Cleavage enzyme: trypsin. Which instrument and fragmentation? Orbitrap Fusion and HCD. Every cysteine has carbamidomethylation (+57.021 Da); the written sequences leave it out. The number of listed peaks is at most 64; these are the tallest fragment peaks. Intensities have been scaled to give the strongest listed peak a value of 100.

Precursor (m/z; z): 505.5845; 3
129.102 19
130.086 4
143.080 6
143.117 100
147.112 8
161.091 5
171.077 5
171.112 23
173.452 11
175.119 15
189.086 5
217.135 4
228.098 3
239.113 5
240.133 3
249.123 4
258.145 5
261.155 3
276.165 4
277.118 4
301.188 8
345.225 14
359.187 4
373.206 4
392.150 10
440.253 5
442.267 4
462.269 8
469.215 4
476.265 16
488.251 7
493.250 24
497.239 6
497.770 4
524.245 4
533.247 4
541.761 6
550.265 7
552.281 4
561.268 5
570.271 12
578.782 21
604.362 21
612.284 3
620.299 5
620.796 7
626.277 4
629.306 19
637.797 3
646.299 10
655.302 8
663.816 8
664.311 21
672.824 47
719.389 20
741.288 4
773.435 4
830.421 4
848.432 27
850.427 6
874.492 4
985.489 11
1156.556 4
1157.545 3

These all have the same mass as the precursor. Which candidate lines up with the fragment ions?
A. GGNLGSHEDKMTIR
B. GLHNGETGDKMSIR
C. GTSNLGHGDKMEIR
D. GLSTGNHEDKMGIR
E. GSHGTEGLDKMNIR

Choice D, GLSTGNHEDKMGIR.

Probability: 99%
Annotated peaks:
- a2, 143.117
- y12^2+, 672.824
- y7, 848.432
- y8^2+, 493.250
- b2, 171.112
- y12-NH3^2+, 664.311
- y5, 604.362
- y10^2+, 578.782
- y6, 719.389
- y11^2+, 629.306
- y4, 476.265
- y1, 175.119
- y3, 345.225
- y10-NH3^2+, 570.271
- y8, 985.489
- y12-H2O^2+, 663.816
- y11-NH3^2+, 620.796
- y9^2+, 550.265
- y9-NH3^2+, 541.761
- ST internal, 189.086
- y11-H2O^2+, 620.299
- ST-CO internal, 161.091
- ST-H2O internal, 171.077
- b3, 258.145
- y10, 1156.556
- y7-H2O, 830.421
- b3-H2O, 240.133